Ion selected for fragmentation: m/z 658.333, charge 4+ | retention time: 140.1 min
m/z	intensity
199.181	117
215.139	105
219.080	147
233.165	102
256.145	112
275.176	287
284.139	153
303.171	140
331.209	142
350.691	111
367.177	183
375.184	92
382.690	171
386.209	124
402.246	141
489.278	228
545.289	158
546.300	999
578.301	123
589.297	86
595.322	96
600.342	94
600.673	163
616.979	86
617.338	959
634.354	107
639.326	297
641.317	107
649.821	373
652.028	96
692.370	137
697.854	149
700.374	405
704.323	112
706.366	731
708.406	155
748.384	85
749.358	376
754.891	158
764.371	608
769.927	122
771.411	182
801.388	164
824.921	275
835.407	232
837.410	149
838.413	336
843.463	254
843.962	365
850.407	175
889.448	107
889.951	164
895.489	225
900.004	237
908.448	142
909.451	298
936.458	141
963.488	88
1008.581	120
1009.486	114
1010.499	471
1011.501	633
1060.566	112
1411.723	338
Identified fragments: 331.21 y3 | 402.25 y4 | 489.28 y5 | 546.30 y6 | 617.34 y7 | 764.37 y8 | 382.69 y8^2 | 835.41 y9 | 936.46 y10 | 595.32 b5 | 708.41 b6 | 649.82 b11^2 | 1411.72 b12 | 706.37 b12^2 | 754.89 b13^2 | 700.37 y8-CH4SO | 350.69 y8-CH4SO^2 | 771.41 y9-CH4SO | 1009.49 y19-H2O^2 | 697.85 b12-NH3^2 | 889.45 b15-H2O^2 | 219.08 AM(ox) internal | 256.15 PW-CO internal | 284.14 PW internal | 704.32 PSYENL internal | 889.95 b15-H2O^2 iso1
Interpretation: LSHEKLPSYENLPWTAM(ox)AGSAGVR
Confidence in the match: high, 99%
Modifications: oxidation on M17 | Intensity explained: 50% | From protein: Nuclear pore complex protein Nup133 (Nup133, Q9VCW3) | Species: Drosophila melanogaster | Measured neutral mass: 2629.303 Da | Order not fixed by the main ion series: L1-K5, P7-N11, G22-R24

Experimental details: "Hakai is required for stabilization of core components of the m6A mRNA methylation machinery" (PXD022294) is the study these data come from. Source organism: Drosophila melanogaster. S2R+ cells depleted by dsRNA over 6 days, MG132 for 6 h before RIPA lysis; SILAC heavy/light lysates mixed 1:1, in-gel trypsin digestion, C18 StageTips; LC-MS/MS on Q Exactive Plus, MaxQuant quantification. Digestion of the proteins employed trypsin. Spectra from Q Exactive Plus, fragmentation method HCD.